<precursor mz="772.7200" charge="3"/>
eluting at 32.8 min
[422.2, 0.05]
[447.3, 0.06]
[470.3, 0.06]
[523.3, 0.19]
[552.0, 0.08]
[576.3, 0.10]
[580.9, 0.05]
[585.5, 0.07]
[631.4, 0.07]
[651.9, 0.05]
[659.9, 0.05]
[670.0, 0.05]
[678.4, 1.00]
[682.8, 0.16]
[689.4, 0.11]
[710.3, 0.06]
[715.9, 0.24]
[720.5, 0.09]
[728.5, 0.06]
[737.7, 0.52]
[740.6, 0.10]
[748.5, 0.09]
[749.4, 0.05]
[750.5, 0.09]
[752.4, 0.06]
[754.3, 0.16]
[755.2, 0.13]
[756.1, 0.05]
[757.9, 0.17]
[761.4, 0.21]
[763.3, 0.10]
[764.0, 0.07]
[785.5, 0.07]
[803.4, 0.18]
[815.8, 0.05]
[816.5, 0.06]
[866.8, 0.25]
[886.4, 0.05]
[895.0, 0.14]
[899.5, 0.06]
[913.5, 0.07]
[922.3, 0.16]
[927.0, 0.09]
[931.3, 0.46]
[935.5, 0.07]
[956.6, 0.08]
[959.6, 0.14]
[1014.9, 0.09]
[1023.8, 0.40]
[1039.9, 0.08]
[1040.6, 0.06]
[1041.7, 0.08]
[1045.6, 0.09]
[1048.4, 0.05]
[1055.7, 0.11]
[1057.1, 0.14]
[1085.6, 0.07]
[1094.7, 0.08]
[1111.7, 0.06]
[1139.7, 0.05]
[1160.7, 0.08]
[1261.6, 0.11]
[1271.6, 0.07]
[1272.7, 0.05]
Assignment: GNVKE[+57.0215]TVGNVTDNKNLENEGK 30% or [+57.0215]-GNVKETVGNVTDNKNLENEGK 20% or GNVK[+57.0215]ETVGNVTDNKNLENEGK 15%
Too few site-determining ions to place the modification firmly.
Peak identities (top candidate): y(4) at 447.3; y(9)^2 at 523.3; y(5) at 576.3; y(10)^2 at 580.9; y(11)^2 at 631.4; y(18)^3 at 682.8; y(6) at 689.4; y(19)^3 at 715.9; y(13)^2 at 737.7; b(14)-18^2 at 748.5; b(7) at 785.5; y(7) at 803.4; y(16)^2 at 866.8; y(8)-18 at 913.5; b(17)^2 at 935.5; b(9) at 956.6; y(17)^2 at 959.6; y(18)^2 at 1023.8; y(9) at 1045.6; b(10) at 1055.7; b(19)^2 at 1057.1; b(20)^2 at 1085.6; y(10) at 1160.7; y(11) at 1261.6; b(12) at 1271.6; b(12) iso1 at 1272.7

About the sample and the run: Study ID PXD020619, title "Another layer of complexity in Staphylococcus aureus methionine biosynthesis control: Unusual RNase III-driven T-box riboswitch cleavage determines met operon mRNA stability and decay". Origin (species): Staphylococcus aureus subsp. aureus str. Newman. Experimental condition: strain: Newman; material: cells; medium: chemically defined medium without methionine; treatment: methionine addition after methionine deprivation; dose: 10 mM methionine; time: 60 min after methionine addition; method: Orbitrap Elite, label-free. Proteins were subjected to digestion with trypsin. The spectra were recorded with CID fragmentation. Expect fragment mass errors of up to 0.5 m/z.